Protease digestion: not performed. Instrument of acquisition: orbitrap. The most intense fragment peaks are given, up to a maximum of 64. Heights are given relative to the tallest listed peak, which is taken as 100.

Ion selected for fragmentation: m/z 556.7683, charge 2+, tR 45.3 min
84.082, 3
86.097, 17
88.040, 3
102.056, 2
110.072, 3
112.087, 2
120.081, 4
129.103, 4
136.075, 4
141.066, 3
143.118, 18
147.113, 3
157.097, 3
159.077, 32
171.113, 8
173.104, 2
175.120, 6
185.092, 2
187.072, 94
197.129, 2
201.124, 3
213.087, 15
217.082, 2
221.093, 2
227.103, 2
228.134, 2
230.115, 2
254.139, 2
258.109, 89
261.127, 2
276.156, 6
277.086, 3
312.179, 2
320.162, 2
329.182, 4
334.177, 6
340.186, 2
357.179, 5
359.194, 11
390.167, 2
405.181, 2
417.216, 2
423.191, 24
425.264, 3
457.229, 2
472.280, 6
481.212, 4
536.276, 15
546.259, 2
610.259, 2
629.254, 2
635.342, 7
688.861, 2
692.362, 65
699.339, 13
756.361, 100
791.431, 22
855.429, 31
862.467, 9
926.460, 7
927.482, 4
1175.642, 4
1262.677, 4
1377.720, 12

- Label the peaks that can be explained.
  * 84.08 = imm K-NH3
* 86.10 = imm L/I
* 88.04 = a1
* 102.06 = imm E
* 129.10 = y1-H2O
* 136.08 = imm Y
* 143.12 = AV-CO internal
* 147.11 = y1
* 157.10 = VG internal
* 159.08 = a2
* 171.11 = AV internal
* 187.07 = b2
* 221.09 = GY internal
* 228.13 = AVG internal
* 230.12 = a3
* 258.11 = b3
* 261.13 = IM(+15.99) internal
* 276.16 = y2
* 277.09 = M(+15.99)E internal
* 320.16 = VGY internal
* 329.18 = a4
* 334.18 = GYI internal
* 357.18 = b4
* 359.19 = y3-CH4SO
* 390.17 = IM(+15.99)E internal
* 405.18 = y3-H2O
* 423.19 = y3
* 472.28 = y4-CH4SO
* 481.21 = GYIM(+15.99) internal
* 536.28 = y4
* 635.34 = y5-CH4SO
* 692.36 = y6-CH4SO
* 699.34 = y5
* 756.36 = y6
* 791.43 = y7-CH4SO
* 855.43 = y7
* 862.47 = y8-CH4SO
* 926.46 = y8

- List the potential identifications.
  DAAVGYIM(+15.99)EK
Estimated probability: 0.99
Other contenders: none

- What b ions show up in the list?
  b2, b3 and b4.

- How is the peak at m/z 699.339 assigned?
  The peak at m/z 699.339 is assigned to y5, which represents the last 5 residues (YIMEK), charge 1+.

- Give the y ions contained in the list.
  y1, y2, y3, y4, y5, y6, y7 and y8.

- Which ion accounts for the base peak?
  The ion observed at m/z 756.361 is y6. It represents the last 6 residues (GYIMEK), charge 1+.